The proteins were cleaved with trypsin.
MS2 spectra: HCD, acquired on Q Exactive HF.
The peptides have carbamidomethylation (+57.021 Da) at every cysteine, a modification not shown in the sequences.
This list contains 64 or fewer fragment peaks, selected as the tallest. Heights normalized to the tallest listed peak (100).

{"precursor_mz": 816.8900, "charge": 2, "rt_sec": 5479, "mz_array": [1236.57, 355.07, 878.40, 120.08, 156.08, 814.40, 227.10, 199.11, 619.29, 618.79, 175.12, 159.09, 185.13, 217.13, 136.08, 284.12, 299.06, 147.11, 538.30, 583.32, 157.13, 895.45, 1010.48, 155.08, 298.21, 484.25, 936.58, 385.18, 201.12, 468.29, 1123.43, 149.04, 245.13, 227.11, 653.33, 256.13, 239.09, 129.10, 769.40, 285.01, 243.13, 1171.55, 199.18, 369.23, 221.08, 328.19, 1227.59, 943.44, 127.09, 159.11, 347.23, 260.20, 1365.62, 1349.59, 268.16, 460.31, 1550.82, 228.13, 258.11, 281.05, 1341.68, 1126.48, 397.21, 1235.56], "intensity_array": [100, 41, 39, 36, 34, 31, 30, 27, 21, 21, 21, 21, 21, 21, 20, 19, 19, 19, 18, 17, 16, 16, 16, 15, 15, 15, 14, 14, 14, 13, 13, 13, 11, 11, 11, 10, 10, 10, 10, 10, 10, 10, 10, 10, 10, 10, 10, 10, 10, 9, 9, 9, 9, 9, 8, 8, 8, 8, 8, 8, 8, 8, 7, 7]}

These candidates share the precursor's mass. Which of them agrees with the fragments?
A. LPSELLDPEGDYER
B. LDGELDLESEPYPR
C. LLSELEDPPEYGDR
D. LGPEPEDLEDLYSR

Answer: D, LGPEPEDLEDLYSR. Matched fragment ions of the b and y series: 1 for A, 1 for B, 1 for C and 10 for D.

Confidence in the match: 0.99
Fragment assignments: 136.08: imm. Y, 175.12: y1, 245.13: y2-NH3, 268.16: b3, 284.12: GPE internal, 397.21: b4, 538.30: y4, 618.79: y10 2+, 619.29: y10 2+ M+1, 653.33: y5, 895.45: y7, 1010.48: y8, 1236.57: y10, 1365.62: y11